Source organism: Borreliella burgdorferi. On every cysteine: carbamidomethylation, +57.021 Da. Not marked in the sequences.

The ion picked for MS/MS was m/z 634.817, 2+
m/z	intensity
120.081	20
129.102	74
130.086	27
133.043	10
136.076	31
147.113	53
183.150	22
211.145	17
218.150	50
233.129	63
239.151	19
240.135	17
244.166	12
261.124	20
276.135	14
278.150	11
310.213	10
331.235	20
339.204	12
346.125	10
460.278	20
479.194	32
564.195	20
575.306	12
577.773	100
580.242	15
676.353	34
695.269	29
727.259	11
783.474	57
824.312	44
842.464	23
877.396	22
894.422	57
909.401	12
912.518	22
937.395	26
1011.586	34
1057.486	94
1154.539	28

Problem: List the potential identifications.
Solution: [+42.0106]-FATKM[+15.9949]DGELAK
Assignment confidence: near certain
Other contenders: -

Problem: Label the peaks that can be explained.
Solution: 120.08 imm. F, 129.10 y1-H2O, 130.09 y1-NH3, 147.11 y1, 218.15 y2, 233.13 a2, 261.12 b2, 331.24 y3, 460.28 y4

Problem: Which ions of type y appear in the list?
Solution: y1, y2, y3 and y4.

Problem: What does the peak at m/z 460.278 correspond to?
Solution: m/z 460.278 is identified as y4, representing the last 4 residues (ELAK), charge 1+.

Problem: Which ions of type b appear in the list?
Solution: b2.